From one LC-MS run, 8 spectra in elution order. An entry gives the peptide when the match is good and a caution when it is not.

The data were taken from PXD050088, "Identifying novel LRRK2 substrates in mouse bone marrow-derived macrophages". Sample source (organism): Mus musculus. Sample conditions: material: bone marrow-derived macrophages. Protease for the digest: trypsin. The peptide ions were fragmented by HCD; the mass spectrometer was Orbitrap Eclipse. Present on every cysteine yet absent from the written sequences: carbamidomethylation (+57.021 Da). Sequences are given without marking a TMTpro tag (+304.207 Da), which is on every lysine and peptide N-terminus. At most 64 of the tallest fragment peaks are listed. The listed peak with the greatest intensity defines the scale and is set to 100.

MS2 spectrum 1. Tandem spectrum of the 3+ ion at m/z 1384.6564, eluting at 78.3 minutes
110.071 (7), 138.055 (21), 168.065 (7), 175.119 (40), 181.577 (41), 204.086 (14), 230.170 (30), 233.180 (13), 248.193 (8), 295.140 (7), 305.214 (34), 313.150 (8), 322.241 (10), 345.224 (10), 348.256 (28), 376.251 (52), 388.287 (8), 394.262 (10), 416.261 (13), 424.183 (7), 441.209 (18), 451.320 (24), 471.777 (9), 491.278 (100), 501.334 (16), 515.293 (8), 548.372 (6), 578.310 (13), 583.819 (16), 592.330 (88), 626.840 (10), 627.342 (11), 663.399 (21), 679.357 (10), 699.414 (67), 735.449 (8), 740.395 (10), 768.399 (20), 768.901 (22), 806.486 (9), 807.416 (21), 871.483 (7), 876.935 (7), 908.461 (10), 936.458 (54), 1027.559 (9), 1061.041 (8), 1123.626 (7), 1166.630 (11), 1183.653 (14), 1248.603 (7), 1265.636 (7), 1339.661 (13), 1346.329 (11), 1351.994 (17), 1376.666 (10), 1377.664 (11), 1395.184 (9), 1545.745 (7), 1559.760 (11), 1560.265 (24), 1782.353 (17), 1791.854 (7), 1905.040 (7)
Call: ANSTQEPSQQPASSGASPLSASEGPES[+79.9663]PGSSRPSVAGLR isolated at M+2
ID confidence: probable
Chemical formula: C161[13C]7H275N50[15N]2O68P | Backbone bonds with an ion: 8 of 38
Annotated peaks: y1 = 175.12, PSQ-H2O internal = 295.14, whole tag = 305.21, PSQ internal = 313.15, y3 = 345.22, a1 = 348.26, b1 = 376.25, y4 = 416.26, PSQQ internal = 441.21, y9^2 = 471.78, y10^2 = 515.29, y12-NH3^2 = 583.82, y12^2 = 592.33, y13-H3PO4^2 = 626.84, y13-H3PO4^2+i = 627.34, y7 = 699.41, y16-H3PO4^2 = 768.40, y16-H3PO4^2+i = 768.90, y12-NH3 = 1166.63, y12 = 1183.65

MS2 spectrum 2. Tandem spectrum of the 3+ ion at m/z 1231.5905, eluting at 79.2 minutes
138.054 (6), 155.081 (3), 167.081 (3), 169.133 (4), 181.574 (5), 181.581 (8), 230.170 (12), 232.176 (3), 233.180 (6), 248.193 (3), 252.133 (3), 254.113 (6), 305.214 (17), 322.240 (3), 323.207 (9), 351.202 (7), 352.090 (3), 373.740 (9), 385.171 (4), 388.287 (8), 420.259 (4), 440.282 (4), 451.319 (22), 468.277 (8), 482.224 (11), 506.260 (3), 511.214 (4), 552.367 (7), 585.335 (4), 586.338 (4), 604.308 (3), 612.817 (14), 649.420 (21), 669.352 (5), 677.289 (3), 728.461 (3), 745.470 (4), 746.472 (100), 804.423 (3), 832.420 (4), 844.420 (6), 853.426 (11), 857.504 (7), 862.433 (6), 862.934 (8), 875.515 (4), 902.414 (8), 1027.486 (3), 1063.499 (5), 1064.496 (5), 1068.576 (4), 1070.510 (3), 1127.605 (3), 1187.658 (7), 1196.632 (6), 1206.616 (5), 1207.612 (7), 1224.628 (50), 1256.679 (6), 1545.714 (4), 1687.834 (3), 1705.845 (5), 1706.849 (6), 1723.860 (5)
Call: YGGSVGSRSS[+79.9663]PPATDPGPVPSS[+79.9663]PSQEPPTK isolated at M+1
ID confidence: likely
Also possible: YGGSVGSRS[+79.9663]SPPATDPGPVPSS[+79.9663]PSQEPPTK isolated at M+1 (unlikely); YGGSVGSRSS[+79.9663]PPATDPGPVPS[+79.9663]SPSQEPPTK isolated at M+1 (unlikely)
Same sequence; the site is what is uncertain.
Annotated peaks (top candidate): PG internal = 155.08, PGP internal = 252.13, whole tag = 305.21, PGPV internal = 351.20, SS[+79.9663]P internal = 352.09, y4^2 = 373.74, PATD internal = 385.17, a1 = 440.28, y1 = 451.32, b1 = 468.28, PPATD internal = 482.22, y2 = 552.37, b10-H3PO4^2 = 612.82, y3 = 649.42, b4 = 669.35, y4-H2O = 728.46, y4 = 746.47, b15-H3PO4^2 = 853.43, y5-H2O = 857.50, y5 = 875.52, b15^2 = 902.41, b8 = 1068.58, y8 = 1187.66, b10-H3PO4 = 1224.63, y9-H3PO4 = 1256.68, b15-H3PO4 = 1705.85, b15-H3PO4+i = 1706.85

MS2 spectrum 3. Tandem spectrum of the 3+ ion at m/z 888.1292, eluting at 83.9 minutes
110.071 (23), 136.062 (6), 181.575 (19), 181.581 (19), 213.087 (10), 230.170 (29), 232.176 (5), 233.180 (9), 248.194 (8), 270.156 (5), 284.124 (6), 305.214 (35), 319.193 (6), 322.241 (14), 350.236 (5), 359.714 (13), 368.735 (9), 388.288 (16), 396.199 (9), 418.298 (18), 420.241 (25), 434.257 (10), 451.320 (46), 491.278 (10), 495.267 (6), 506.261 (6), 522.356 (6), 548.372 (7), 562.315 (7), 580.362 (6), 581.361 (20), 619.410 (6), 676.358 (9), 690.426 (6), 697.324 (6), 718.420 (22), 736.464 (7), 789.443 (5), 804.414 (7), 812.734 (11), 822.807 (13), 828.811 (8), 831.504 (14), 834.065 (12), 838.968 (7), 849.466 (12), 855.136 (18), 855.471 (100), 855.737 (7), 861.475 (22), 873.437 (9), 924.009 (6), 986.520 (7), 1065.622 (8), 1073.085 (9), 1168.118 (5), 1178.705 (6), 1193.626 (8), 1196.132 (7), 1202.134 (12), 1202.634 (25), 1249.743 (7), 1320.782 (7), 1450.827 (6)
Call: DAANQS[+79.9663]IQEAAILTDREK isolated at M+1
ID confidence: confident
Chemical formula: C97[13C]14H188N27[15N]4O41P | Backbone bonds with an ion: 13 of 17
Annotated peaks: whole tag = 305.21, y3^2 = 368.74, b1 = 420.24, y1 = 451.32, b2 = 491.28, b3 = 562.32, y2 = 580.36, y2+i = 581.36, b4 = 676.36, y3 = 736.46, y11^2 = 789.44, b5 = 804.41, prec-H3PO4^3 = 855.14, prec-H3PO4^3+i = 855.47, b6-H3PO4 = 873.44, b7-H3PO4 = 986.52, y6 = 1065.62, y7 = 1178.71, y8 = 1249.74, y9 = 1320.78

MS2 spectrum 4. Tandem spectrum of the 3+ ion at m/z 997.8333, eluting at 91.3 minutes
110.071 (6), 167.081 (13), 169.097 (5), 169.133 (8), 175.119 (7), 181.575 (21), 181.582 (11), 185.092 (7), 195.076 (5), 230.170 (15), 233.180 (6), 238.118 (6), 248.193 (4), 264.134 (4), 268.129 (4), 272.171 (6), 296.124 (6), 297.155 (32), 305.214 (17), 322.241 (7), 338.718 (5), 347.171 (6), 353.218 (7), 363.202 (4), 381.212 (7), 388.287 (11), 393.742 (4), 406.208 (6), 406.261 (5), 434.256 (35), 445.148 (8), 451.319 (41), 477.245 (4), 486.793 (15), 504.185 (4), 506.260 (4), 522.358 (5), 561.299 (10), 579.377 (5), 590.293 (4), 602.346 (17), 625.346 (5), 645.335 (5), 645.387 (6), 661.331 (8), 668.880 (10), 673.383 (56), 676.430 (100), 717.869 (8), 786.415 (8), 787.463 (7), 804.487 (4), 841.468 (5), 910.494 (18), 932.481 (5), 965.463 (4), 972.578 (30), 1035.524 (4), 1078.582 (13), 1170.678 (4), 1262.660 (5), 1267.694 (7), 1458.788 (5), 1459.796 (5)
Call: EPAAPAS[+79.9663]PAPSPVPS[+79.9663]PTPAQPQK isolated at M+1
ID confidence: probable
Chemical formula: C115[13C]14H208N28[15N]4O44P2 | Backbone bonds with an ion: 11 of 22
Annotated peaks: PS-H2O internal = 167.08, PA internal = 169.10, PS internal = 185.09, PAQ internal = 297.16, whole tag = 305.21, y3^2 = 338.72, PSPV internal = 381.21, a1 = 406.26, b1 = 434.26, y1 = 451.32, y6^2 = 486.79, PAS[+79.9663]PA internal = 504.19, y2 = 579.38, b3 = 602.35, a4 = 645.39, y10-H3PO4^2 = 668.88, b4 = 673.38, y3 = 676.43, y10^2 = 717.87, y4-NH3 = 787.46, y4 = 804.49, b6 = 841.47, b7-H3PO4 = 910.49, y6 = 972.58, b9-H3PO4 = 1078.58, y8 = 1170.68, b11-H3PO4 = 1262.66, b13-H3PO4 = 1458.79, b13-H3PO4+i = 1459.80

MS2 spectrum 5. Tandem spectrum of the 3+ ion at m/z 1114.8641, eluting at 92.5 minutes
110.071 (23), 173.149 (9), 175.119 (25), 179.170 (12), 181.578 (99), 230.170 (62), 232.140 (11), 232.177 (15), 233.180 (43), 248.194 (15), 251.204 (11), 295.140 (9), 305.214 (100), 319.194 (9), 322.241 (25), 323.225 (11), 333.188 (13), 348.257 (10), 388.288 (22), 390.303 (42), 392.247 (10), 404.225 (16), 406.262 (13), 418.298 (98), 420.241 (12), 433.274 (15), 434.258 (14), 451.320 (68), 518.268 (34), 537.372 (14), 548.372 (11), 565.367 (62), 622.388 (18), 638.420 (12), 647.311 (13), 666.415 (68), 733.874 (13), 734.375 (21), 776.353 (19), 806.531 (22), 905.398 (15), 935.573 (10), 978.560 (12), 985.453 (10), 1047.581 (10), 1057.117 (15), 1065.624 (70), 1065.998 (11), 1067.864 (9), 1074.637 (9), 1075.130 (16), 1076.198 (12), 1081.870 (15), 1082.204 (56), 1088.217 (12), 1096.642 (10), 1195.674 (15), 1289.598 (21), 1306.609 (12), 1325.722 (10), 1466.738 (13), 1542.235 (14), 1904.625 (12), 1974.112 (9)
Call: LFTPTNS[+79.9663]QVEEEDKEEEENATGR isolated at M+2
ID confidence: probable
Also possible: LFTPT[+79.9663]NSQVEEEDKEEEENATGR isolated at M+2 (unlikely)
Same sequence; the site is what is uncertain.
Chemical formula: C125[13C]14H221N32[15N]4O56P | Backbone bonds with an ion: 13 of 22
Annotated peaks (top candidate): y1 = 175.12, y2 = 232.14, whole tag = 305.21, y3 = 333.19, a1 = 390.30, y4 = 404.23, b1 = 418.30, y5 = 518.27, a2 = 537.37, b2 = 565.37, a3 = 638.42, y6 = 647.31, b3 = 666.42, y10^2 = 733.87, y10^2+i = 734.38, y7 = 776.35, y8 = 905.40, b6 = 978.56, b7-H3PO4 = 1047.58, y10 = 1466.74

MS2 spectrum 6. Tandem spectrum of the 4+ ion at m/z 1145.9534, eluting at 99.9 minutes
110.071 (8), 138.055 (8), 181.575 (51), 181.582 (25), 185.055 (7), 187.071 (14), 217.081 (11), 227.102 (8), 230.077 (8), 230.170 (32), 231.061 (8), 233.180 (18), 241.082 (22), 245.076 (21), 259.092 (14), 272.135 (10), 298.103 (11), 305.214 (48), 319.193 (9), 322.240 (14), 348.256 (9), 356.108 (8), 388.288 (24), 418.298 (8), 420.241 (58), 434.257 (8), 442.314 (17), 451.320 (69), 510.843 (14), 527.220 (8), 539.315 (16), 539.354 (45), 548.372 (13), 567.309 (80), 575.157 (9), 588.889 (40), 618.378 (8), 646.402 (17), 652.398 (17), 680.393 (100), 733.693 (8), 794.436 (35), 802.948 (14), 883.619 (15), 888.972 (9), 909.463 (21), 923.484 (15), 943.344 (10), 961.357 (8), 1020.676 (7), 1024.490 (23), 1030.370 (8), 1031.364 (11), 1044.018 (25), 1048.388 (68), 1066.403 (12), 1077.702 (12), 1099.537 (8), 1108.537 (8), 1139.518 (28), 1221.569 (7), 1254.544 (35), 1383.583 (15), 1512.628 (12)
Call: DFINDDDDEEEGEEDEGS[+79.9663]DS[+79.9663]GDS[+79.9663]EDDVGHKK
ID confidence: probable
Chemical formula: C158[13C]21H272N39[15N]6O88P3 | Backbone bonds with an ion: 16 of 30
Annotated peaks: imm(H) = 110.07, EG internal = 187.07, DE-CO internal = 217.08, ND internal = 230.08, DD internal = 231.06, EE-H2O internal = 241.08, DE internal = 245.08, EE internal = 259.09, whole tag = 305.21, b1 = 420.24, y2^2 = 442.31, y1 = 451.32, y3^2 = 510.84, a2 = 539.32, y4^2 = 539.35, b2 = 567.31, y5^2 = 588.89, y6^2 = 646.40, a3 = 652.40, b3 = 680.39, b4 = 794.44, y9-H3PO4^2 = 802.95, y2 = 883.62, y11-H3PO4^2 = 888.97, b5 = 909.46, y3 = 1020.68, b6 = 1024.49, y4 = 1077.70, b7 = 1139.52, b8 = 1254.54, b9 = 1383.58, b10 = 1512.63

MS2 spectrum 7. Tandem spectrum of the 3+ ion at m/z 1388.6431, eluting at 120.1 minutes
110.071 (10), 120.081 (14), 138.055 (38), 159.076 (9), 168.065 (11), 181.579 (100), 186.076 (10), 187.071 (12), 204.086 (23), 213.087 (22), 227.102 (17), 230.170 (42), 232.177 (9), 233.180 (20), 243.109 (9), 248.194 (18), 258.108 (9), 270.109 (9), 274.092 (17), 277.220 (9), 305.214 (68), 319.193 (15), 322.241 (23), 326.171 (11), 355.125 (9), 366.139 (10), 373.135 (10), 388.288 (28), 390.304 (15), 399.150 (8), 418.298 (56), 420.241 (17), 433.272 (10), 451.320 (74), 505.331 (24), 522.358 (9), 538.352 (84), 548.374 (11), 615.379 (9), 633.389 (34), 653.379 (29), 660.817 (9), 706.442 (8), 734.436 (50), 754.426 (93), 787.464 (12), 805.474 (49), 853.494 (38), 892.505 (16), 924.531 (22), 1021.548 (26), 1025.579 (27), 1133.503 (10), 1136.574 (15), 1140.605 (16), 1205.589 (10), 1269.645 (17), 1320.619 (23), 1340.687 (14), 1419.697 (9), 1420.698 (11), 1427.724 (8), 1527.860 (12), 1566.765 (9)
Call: LSQTASEDS[+79.9663]DVFGEADAIQNNGTSAEDTAVTDSK isolated at M+2
ID confidence: probable
Also possible: LSQTASEDS[+79.9663]DVFGEADAIQNN[+0.9840]GTSAEDTAVTDSK isolated at M+1 (unlikely)
A deamidated peptide is hard to tell from a heavier isotope of the unmodified one.
Chemical formula: C156[13C]14H272N41[15N]4O73P | Backbone bonds with an ion: 19 of 33
Annotated peaks (top candidate): imm(F) = 120.08, AS internal = 159.08, GE internal = 187.07, QN internal = 243.11, GEA internal = 258.11, whole tag = 305.21, GEAD internal = 373.14, a1 = 390.30, b1 = 418.30, y1 = 451.32, b2 = 505.33, y2 = 538.35, b3-H2O = 615.38, b3 = 633.39, y3 = 653.38, a4 = 706.44, b4 = 734.44, y4 = 754.43, b5-H2O = 787.46, b5 = 805.47, y5 = 853.49, b6 = 892.51, y6 = 924.53, b7 = 1021.55, y7 = 1025.58, b8 = 1136.57, y8 = 1140.61, b9-H3PO4 = 1205.59, y9 = 1269.65, b10-H3PO4 = 1320.62, y10 = 1340.69, b11-H3PO4 = 1419.70, b11-H3PO4+i = 1420.70, y11 = 1427.72, b12-H3PO4 = 1566.77

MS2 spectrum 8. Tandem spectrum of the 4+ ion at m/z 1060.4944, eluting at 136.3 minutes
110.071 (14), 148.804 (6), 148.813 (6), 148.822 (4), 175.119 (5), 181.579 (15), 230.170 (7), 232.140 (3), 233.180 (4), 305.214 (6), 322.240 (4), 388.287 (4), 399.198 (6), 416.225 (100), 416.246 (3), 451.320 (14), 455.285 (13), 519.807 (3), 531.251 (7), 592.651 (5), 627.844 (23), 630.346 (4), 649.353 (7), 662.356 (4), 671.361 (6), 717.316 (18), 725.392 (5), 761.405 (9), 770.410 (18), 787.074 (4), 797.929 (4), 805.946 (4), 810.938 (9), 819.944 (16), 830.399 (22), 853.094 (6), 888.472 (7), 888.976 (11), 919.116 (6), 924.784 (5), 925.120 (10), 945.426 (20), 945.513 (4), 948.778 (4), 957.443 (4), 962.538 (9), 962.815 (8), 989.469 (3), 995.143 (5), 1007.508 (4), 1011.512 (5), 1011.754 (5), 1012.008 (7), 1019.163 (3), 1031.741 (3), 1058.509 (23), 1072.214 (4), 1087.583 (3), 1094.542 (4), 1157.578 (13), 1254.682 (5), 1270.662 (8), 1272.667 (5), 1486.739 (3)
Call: GKDETDSPTVHLGLDS[+79.9663]DS[+79.9663]ESELVIDLGEDPSGR isolated at M+1
ID confidence: possible
Also possible: GKDETDSPTVHLGLDSDS[+79.9663]ES[+79.9663]ELVIDLGEDPSGR isolated at M+1 (unlikely); GKDETDSPTVHLGLDS[+79.9663]DSES[+79.9663]ELVIDLGEDPSGR isolated at M+1 (unlikely); GKDETDS[+79.9663]PTVHLGLDS[+79.9663]DSESELVIDLGEDPSGR isolated at M+1 (unlikely)
Same sequence; the site is what is uncertain.
Annotated peaks (top candidate): imm(H) = 110.07, y1 = 175.12, y2 = 232.14, whole tag = 305.21, y4-NH3 = 399.20, y4 = 416.23, b3^2 = 455.29, b4^2 = 519.81, y5 = 531.25, b11^3 = 592.65, b6^2 = 627.84, b12^3 = 630.35, b13^3 = 649.35, b7-H2O^2 = 662.36, b7^2 = 671.36, y7 = 717.32, b15^3 = 725.39, b9-H2O^2 = 761.41, b9^2 = 770.41, b10-H2O^2 = 810.94, b10^2 = 819.94, y8 = 830.40, b11^2 = 888.47, b11^2+i = 888.98, y9 = 945.43, y10 = 1058.51, b15^2 = 1087.58, y11 = 1157.58, b6 = 1254.68, y12 = 1270.66, y14 = 1486.74